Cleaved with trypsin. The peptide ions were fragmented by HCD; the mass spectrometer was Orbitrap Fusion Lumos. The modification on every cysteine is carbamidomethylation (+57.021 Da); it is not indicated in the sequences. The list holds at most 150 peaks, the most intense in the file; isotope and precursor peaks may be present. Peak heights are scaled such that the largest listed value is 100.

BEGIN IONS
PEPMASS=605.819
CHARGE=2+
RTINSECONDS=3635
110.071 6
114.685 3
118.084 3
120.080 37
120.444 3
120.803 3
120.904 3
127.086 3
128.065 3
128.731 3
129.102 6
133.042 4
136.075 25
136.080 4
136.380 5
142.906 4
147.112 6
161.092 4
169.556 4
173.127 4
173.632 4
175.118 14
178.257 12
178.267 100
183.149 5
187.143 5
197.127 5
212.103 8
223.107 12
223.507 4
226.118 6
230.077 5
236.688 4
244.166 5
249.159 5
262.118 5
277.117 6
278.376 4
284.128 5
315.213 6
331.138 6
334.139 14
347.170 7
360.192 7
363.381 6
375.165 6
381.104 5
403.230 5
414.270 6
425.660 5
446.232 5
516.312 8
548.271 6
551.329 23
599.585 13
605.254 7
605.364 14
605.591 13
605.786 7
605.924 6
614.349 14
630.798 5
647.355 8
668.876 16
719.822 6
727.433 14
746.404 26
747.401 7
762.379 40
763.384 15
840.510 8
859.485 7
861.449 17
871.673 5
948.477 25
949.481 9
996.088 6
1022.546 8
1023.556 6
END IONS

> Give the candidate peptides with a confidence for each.
TSYLTELIDR
How sure: 99%
Close rivals: none in contention

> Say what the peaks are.
136.08	immonium Y
161.09	a2
175.12	y1
334.14	b3-H2O
403.23	y3
516.31	y4
548.27	b5-H2O
746.40	y6
747.40	y6 13C
859.49	y7
1022.55	y8
1023.56	y8 13C

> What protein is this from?
Serine/threonine-protein kinase 26 (STK26, A0A096MTL8, Papio anubis), residues 542 to 551; number of other genes with the same peptide: 1.